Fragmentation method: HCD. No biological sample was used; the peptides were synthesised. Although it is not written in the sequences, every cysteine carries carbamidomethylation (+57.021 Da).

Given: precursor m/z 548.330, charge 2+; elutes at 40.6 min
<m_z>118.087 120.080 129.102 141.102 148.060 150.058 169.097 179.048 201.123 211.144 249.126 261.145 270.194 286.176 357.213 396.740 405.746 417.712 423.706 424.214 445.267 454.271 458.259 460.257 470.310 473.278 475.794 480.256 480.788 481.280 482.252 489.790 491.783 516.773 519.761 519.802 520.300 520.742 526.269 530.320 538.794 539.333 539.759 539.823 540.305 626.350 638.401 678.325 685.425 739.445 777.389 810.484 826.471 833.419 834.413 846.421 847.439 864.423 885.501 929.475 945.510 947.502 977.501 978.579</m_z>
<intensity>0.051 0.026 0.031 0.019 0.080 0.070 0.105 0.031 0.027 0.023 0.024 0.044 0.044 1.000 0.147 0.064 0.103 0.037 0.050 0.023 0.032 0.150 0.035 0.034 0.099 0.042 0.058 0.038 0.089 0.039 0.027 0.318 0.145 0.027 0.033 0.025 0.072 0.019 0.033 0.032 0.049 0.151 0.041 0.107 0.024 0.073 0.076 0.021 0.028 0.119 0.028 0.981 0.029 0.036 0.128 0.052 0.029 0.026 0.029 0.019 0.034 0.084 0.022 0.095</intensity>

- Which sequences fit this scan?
  LRLSPATAPAV (prob. 99%)

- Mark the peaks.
  118.087 (y1) | 286.176 (y3) | 357.213 (y4) | 458.259 (y5) | 626.350 (y7) | 826.471 (y9) | 491.783 (y10^2) | 270.194 (b2) | 470.310 (b4) | 638.401 (b6) | 739.445 (b7) | 810.484 (b8) | 405.746 (b8^2) | 454.271 (b9^2) | 978.579 (b10) | 489.790 (b10^2) | 396.740 (b8-H2O^2) | 445.267 (b9-H2O^2) | 480.788 (b10-H2O^2) | 481.280 (b10-NH3^2) | 539.333 (parent-H2O^2) | 539.823 (parent-NH3^2) | 141.102 (PA-CO internal) | 169.097 (PA internal) | 201.123 (LS internal)